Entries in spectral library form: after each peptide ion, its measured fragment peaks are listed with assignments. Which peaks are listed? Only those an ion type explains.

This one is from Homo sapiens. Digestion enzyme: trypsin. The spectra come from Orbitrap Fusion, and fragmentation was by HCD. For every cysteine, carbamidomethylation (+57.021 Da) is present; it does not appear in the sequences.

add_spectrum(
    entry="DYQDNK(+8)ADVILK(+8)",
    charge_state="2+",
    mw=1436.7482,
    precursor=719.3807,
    peak_list=[(136.076,23,"Imm-Y"),(137.116,48,"y1-H2O"),(155.127,69,"y1"),(244.092,13,"int. QD"),(250.199,10,"y2-H2O"),(251.102,100,"a2"),(268.210,76,"y2"),(279.096,24,"b2"),(381.295,24,"y3"),(407.155,17,"b3"),(480.364,23,"y4"),(516.301,14,"y9++"),(571.331,19,"y10-H2O++"),(571.828,42,"y10-NH3++"),(580.333,31,"y10++"),(595.391,14,"y5"),(636.224,12,"b5"),(661.868,19,"y11++"),(666.424,38,"y6"),(710.374,11,"precursor-H2O++"),(710.869,22,"precursor-NH3++"),(772.336,14,"b6"),(802.539,16,"y7"),(916.577,22,"y8"),(958.401,60,"b8"),(1031.607,47,"y9"),(1040.440,16,"b9-NH3"),(1057.467,58,"b9"),(1153.521,15,"b10-NH3"),(1170.541,23,"b10")]
)
Reliability: almost certain, 99%

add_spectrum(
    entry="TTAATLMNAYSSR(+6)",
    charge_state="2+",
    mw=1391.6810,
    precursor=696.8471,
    peak_list=[(136.075,9,"Imm-Y"),(175.107,14,"a2"),(181.138,7,"y1"),(185.092,34,"b2-H2O"),(203.102,16,"b2"),(256.129,38,"b3-H2O"),(274.140,10,"b3"),(345.172,10,"b4"),(355.200,14,"y3"),(518.268,12,"y4"),(589.312,11,"y5"),(703.343,44,"y6"),(834.388,92,"y7"),(947.469,61,"y8"),(1048.518,100,"y9"),(1119.551,40,"y10"),(1190.593,50,"y11")]
)
Reliability: almost certain, 99%

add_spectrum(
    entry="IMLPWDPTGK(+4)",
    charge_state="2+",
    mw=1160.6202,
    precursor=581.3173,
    peak_list=[(133.127,2,"y1-H2O"),(151.138,1,"y1"),(159.091,2,"Imm-W"),(183.149,3,"int. LP-CO"),(190.148,2,"y2-H2O"),(199.108,2,"int. PT"),(208.160,7,"y2"),(211.144,2,"int. LP"),(217.137,85,"a2"),(245.132,65,"b2"),(256.144,3,"int. PW-CO"),(284.139,4,"int. PW"),(309.207,4,"y3"),(358.215,3,"b3"),(388.249,9,"y4-H2O"),(399.166,21,"int. PWD"),(402.713,34,"y7++"),(406.259,81,"y4"),(459.256,5,"y8++"),(503.276,4,"y5-H2O"),(512.252,5,"int. LPWD"),(521.285,20,"y5"),(654.285,3,"int. PWDPTG"),(707.366,19,"y6"),(786.413,6,"y7-H2O"),(804.419,100,"y7"),(899.484,4,"y8-H2O"),(917.503,29,"y8"),(1048.548,7,"y9")]
)
Reliability: almost certain, 99%

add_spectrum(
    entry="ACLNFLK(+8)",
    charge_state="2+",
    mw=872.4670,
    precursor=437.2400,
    peak_list=[(120.080,18,"Imm-F"),(133.042,13,"Imm-C(cam)"),(137.115,36,"y1-H2O"),(155.126,44,"y1"),(232.074,26,"b2"),(268.210,35,"y2"),(529.326,31,"y4"),(642.408,100,"y5"),(802.424,40,"y6")]
)
Reliability: almost certain, 99%